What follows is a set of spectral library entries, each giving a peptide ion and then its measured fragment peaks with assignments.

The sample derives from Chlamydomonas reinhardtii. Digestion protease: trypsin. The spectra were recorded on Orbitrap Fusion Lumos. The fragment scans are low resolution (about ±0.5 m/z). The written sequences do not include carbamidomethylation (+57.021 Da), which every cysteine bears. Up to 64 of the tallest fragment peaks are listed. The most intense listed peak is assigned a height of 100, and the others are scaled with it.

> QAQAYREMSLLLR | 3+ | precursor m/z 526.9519
136.15 26 Y immonium
154.04 70
155.03 85
158.08 17 y1-NH3
172.06 32 a2
175.09 90 y1
182.22 41
183.12 54
200.15 23 b2
201.13 18
257.80 16 y4 2+
271.08 20
288.25 22 y2
289.25 23
303.10 14
311.18 67
312.27 14
337.21 16
401.29 51 y3
402.33 17 y3 13C
454.81 21
455.61 16
488.09 16
500.71 15
501.36 25
509.20 22 y8 2+
514.43 32 y4
515.35 27
515.79 24
520.98 85
521.36 97 precursor-H2O 3+
521.85 58
524.33 21 b9-H2O 2+
581.25 32
590.84 47
591.27 73 y9 2+
591.77 46
601.43 44 y5
603.39 13
617.85 28
626.46 87 y10 2+
626.91 92
627.39 42
628.13 29
637.37 25 b11-H2O 2+
672.53 27
673.86 26
681.50 27 y11-H2O 2+
681.93 66
682.45 81
683.57 15
690.48 100 y11 2+
691.02 68
691.52 62
725.93 24 y12 2+
726.41 88
727.16 31
732.49 24 y6
851.44 14
861.56 13 y7
862.54 21
863.83 15
979.37 14
1093.71 14
Match probability: 0.99

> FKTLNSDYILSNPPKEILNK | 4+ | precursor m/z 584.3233
187.16 100
199.17 20
202.16 17
215.22 14
226.18 10
227.26 13
230.12 15
249.16 23
261.17 25 y2
276.22 19 b2
277.19 14
301.20 17
315.31 15
452.26 11
464.19 13
469.80 76 y8 2+
470.30 47
470.79 14
471.23 11
487.34 11 y4
496.30 10
518.35 14
518.85 13
526.80 17
527.30 11
531.29 11
565.37 13
570.38 33 y10 2+
570.92 19
604.36 16 b5
619.82 12
626.91 59 y11 2+
627.41 47
627.95 16
628.41 10
655.38 10
659.38 15
678.44 25
679.46 14
683.45 18 y12 2+
683.91 17
703.41 16
769.95 28
770.47 24
789.45 15 b7-NH3
792.51 17
793.48 16
806.45 45 b7
807.48 22 b7 13C
831.52 23
841.62 38 y7
842.52 24 y7 13C
879.52 11
921.61 16 y8-NH3
938.65 84 y8
939.65 52 y8 13C
940.61 15
944.64 15
952.52 12 b8-NH3
969.54 23 b8
970.50 12 b8 13C
1075.75 17
1139.70 20 y10
1140.64 11 y10 13C
Match probability: 0.99

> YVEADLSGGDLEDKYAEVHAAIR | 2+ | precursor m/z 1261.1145
175.13 24 y1
201.14 18
229.21 22
235.20 100 a2
263.20 72 b2
288.16 12 y2
298.14 40
299.19 12
300.31 12
316.08 42
317.14 18
359.23 35 y3
392.18 29 b3
393.24 20
401.22 13
411.25 20
412.20 14
415.22 18
429.25 13
430.26 32 y4
463.21 11 b4
479.20 13
492.25 12
500.29 12
507.31 14
533.17 12
550.28 12 a5
565.37 12
567.34 82 y5
568.39 18 y5 13C
578.31 37 b5
579.40 14 b5 13C
587.26 11
591.26 11
666.44 63 y6
667.37 15 y6 13C
795.44 43 y7
866.55 54 y8
867.58 63
868.56 13
916.16 11 y17 2+
972.51 12 y18 2+
1029.70 80 y9
1030.56 38 y9 13C
1130.57 18
1157.75 79 y10
1158.73 77
1159.62 18
1272.72 39 y11
1273.82 22 y11 13C
1383.58 14
1401.70 27 y12
1402.86 18 y12 13C
1514.86 37 y13
1516.00 21 y13 13C
1516.81 16
1629.94 14 y14
1687.00 19 y15
1688.13 14 y15 13C
1743.89 29 y16
1744.91 26 y16 13C
1830.93 32 y17
1832.00 24 y17 13C
1833.05 12
Match probability: 0.99

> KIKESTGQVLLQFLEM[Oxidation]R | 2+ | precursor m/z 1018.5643
175.22 34 y1
197.20 25
224.13 26 b2-H2O
240.16 23
242.19 30 b2
258.17 39
308.96 18
322.26 22 y2
353.33 18 b3-NH3
370.32 21 b3
374.17 21
387.24 18
399.18 22
428.18 29
440.23 18
481.40 53 b4-H2O
500.32 27
586.33 25 b5
647.35 33 y10 2+
648.33 29
678.33 18
687.35 22 b6
727.37 17 b7-NH3
775.42 40
848.88 19
866.03 63
866.48 44
872.54 21 b8
873.55 24
888.56 46
889.59 20
898.91 35
952.38 22 y7
971.55 28 b9
977.62 20
986.56 28
987.19 31
987.62 27
1001.60 79
1002.58 52
1066.52 17 b10-H2O
1084.63 25 b10
1100.74 56
1211.70 18
1285.82 62
1286.77 33
1287.79 28
1325.88 17 b12
1350.81 22
1386.81 53
1387.93 32
1388.69 17
1455.83 19 b13-NH3
1457.78 19
1473.83 100
1474.88 57
1475.63 18
1476.01 20
1537.98 19 y13
1602.94 60
1603.82 40
1604.81 18
1731.10 20
1844.05 20 b16-H2O
Match probability: 0.99

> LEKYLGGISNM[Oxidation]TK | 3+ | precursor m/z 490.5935
129.10 38 y1-H2O
130.13 7
136.15 16 Y immonium
143.09 14
147.15 7 y1
202.17 5
215.19 22 a2
240.20 24
243.15 10 b2
248.16 15 y2
249.19 11
258.21 12
290.22 6
310.24 7
311.19 6
331.21 13
349.14 8
377.23 10 y3-H2O
386.17 5
391.20 8
395.24 14 y3
403.22 6 y8-H2O 2+
405.25 9
421.24 15
428.24 8
445.30 12
485.24 7
506.33 12 a4
509.33 20 y4
515.28 8
516.37 12 b4-H2O
517.35 7
519.37 26
520.32 11
532.33 69
533.28 20
534.33 17
535.26 6
578.29 7 y5-H2O
579.29 6
596.36 100 y5
597.33 33 y5 13C
598.30 14
614.30 6 y11 2+
630.33 7 b5-NH3
632.38 6
648.43 13
649.40 5
676.40 6
702.42 12
733.48 9
743.41 8
759.45 22
760.47 12
761.53 29 b7
762.45 9 b7 13C
766.47 9 y7
823.46 27 y8
824.46 9 y8 13C
872.55 15
936.54 10 y9
1035.60 8
1099.68 7 y10
1100.68 6
Match probability: 0.99